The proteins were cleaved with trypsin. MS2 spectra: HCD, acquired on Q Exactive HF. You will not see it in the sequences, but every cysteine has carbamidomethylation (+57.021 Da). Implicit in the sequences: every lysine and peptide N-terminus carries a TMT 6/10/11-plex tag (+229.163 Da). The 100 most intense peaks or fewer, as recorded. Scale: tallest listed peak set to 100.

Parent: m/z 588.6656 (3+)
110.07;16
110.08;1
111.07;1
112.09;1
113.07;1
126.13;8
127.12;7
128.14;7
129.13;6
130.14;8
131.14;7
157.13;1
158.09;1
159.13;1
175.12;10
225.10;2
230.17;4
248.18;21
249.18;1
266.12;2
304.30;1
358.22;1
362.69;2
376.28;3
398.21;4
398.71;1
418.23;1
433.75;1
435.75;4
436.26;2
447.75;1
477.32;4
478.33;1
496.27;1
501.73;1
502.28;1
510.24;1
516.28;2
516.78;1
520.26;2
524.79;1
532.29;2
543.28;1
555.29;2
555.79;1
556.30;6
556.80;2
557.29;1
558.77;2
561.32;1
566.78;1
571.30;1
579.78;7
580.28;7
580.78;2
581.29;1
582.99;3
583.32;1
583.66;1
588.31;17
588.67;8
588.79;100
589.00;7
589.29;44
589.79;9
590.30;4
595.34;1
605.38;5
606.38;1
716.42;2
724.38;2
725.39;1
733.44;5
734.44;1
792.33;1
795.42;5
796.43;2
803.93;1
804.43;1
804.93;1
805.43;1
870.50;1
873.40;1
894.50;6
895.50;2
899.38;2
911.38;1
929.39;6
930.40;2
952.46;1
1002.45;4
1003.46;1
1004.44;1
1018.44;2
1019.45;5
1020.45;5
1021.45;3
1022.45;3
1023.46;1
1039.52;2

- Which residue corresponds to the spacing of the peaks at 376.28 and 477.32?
  Difference 101.04, in line with threonine (T) (residue mass 101.05).

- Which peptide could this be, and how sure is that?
  EHVEAVHQQTK
ID confidence: firm
Alternatives: none close

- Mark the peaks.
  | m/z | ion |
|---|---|
| 110.07 | Imm-H |
| 111.07 | Imm-H iso1 |
| 126.13 | reporter ion |
| 127.12 | reporter ion |
| 128.14 | reporter ion |
| 129.13 | reporter ion |
| 130.14 | reporter ion |
| 131.14 | reporter ion |
| 230.17 | cleaved tag |
| 358.22 | y(4)-H2O++ |
| 362.69 | b(4)++ |
| 376.28 | y(1)+ |
| 398.21 | b(5)++ |
| 398.71 | b(5)++ iso1 |
| 435.75 | y(5)++ |
| 436.26 | y(5)++ iso1 |
| 447.75 | b(6)++ |
| 477.32 | y(2)+ |
| 478.33 | y(2)+ iso1 |
| 496.27 | b(2)+ |
| 516.28 | b(7)++ |
| 516.78 | b(7)++ iso1 |
| 571.30 | b(8)-H2O++ |
| 582.99 | precursor-NH3+++ |
| 588.67 | precursor+++ |
| 589.00 | precursor+++ iso1 |
| 595.34 | b(3)+ |
| 605.38 | y(3)+ |
| 606.38 | y(3)+ iso1 |
| 716.42 | y(4)-NH3+ |
| 724.38 | b(4)+ |
| 725.39 | b(4)+ iso1 |
| 733.44 | y(4)+ |
| 795.42 | b(5)+ |
| 796.43 | b(5)+ iso1 |
| 870.50 | y(5)+ |
| 894.50 | b(6)+ |
| 895.50 | b(6)+ iso1 |

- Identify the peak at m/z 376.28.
  m/z 376.28 is y(1)+: the last residue (K), charge 1+.

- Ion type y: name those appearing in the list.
  y1, y2, y3, y4 and y5.

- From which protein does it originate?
  XIAP associated factor 1 (Xaf1, A0A8I5ZLW0), residues 52 to 62.